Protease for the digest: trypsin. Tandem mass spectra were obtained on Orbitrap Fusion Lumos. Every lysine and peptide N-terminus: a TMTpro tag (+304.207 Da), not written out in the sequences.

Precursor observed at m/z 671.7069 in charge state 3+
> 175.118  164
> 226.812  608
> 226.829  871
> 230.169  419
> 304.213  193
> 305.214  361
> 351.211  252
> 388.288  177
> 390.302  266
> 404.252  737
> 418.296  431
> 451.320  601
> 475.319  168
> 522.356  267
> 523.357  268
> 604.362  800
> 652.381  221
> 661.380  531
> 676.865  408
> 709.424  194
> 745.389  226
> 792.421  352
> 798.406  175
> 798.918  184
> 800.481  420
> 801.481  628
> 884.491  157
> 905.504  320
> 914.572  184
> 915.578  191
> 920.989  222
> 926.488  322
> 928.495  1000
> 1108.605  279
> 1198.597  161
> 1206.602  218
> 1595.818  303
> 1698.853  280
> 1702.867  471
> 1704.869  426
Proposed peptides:
1. IGAN[Deamidated]MIWDAEKR, probability 99%
Calculated mass: 2012.1010 Da
Mass error: -1.1 ppm
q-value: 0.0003
Measured neutral mass: 2012.099 Da
Order taken from the database: A3-N4, W7-D8, A9-E10
Labelled peaks:
> 175.118  164 <y1>
> 226.812  608 <unknown>
> 226.829  871 <unknown>
> 230.169  419 <unknown>
> 304.213  193 <y2++>
> 305.214  361 <whole tag>
> 351.211  252 <unknown>
> 388.288  177 <unknown>
> 390.302  266 <a1>
> 404.252  737 <y4++>
> 418.296  431 <b1>
> 451.320  601 <unknown>
> 475.319  168 <b2>
> 522.356  267 <unknown>
> 523.357  268 <unknown>
> 604.362  800 <unknown>
> 652.381  221 <unknown>
> 661.380  531 <b4>
> 676.865  408 <y8++>
> 709.424  194 <unknown>
> 745.389  226 <unknown>
> 792.421  352 <b5>
> 798.406  175 <y11++>
> 798.918  184 <unknown>
> 800.481  420 <unknown>
> 801.481  628 <unknown>
> 884.491  157 <unknown>
> 905.504  320 <b6>
> 914.572  184 <unknown>
> 915.578  191 <unknown>
> 920.989  222 <unknown>
> 926.488  322 <unknown>
> 928.495  1000 <unknown>
> 1108.605  279 <y6>
> 1198.597  161 <unknown>
> 1206.602  218 <b8>
> 1595.818  303 <y11>
> 1698.853  280 <unknown>
> 1702.867  471 <unknown>
> 1704.869  426 <unknown>